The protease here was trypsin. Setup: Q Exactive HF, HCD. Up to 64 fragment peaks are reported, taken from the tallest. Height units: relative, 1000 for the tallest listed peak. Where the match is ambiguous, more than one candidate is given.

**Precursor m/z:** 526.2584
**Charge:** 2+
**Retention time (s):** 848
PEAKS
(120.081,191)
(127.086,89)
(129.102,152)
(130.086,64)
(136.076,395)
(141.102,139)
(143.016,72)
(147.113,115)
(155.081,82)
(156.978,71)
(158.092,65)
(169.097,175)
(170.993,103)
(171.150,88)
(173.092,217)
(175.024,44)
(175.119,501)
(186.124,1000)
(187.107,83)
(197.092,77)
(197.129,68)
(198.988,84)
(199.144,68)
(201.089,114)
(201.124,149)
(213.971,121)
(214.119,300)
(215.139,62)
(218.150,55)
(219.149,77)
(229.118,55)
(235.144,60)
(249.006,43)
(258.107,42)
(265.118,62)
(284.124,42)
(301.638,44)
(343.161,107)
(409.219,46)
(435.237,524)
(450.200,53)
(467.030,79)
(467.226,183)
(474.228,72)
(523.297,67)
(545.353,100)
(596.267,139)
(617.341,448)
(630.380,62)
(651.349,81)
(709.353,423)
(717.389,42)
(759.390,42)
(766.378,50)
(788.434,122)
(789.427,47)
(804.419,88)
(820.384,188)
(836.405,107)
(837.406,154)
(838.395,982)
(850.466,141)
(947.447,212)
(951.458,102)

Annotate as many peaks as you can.
175.119 → y1 +R
467.226 → y3 +YE
596.267 → y4 +E
709.353 → y5 +L
838.395 → y6 +E
214.119 → b2 +NV
343.161 → b3 +E
158.092 → y1-NH3
450.200 → y3-NH3
820.384 → y6-H2O
197.092 → b2-NH3
186.124 → a2
201.124 → internal-VE-CO
229.118 → internal-VE
136.076 → imm Y

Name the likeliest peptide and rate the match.
NVELEYER
ID confidence: high